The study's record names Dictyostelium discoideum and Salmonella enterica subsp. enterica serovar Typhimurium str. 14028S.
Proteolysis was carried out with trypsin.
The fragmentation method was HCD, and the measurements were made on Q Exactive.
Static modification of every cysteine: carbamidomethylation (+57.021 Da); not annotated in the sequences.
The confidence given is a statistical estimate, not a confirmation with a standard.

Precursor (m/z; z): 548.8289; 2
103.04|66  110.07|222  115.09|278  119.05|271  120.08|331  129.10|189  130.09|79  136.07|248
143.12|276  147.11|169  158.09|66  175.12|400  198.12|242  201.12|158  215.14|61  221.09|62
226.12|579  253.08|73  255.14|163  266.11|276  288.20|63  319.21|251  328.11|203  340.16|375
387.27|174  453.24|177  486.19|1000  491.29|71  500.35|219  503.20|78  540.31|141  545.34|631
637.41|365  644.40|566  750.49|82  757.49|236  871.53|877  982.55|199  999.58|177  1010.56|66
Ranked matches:
1. PQNLVGLLSR (high, 98%)
PTMs: none; Elemental formula: C48H85N15O14; Bonds covered: 6 of 9; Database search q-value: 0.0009; Order not fixed by the main ion series: G6-S9
Assigned peaks: 871.53 [y8], 545.34 [y5], 226.12 [b2], 644.40 [y6], 175.12 [y1], 340.16 [b3], 198.12 [a2], 757.49 [y7], 982.55 [y9-NH3], 453.24 [b4], 999.58 [y9], 201.12 [LS internal], 540.31 [precursor-NH3++], 491.29 [y9-H2O++], 158.09 [y1-NH3]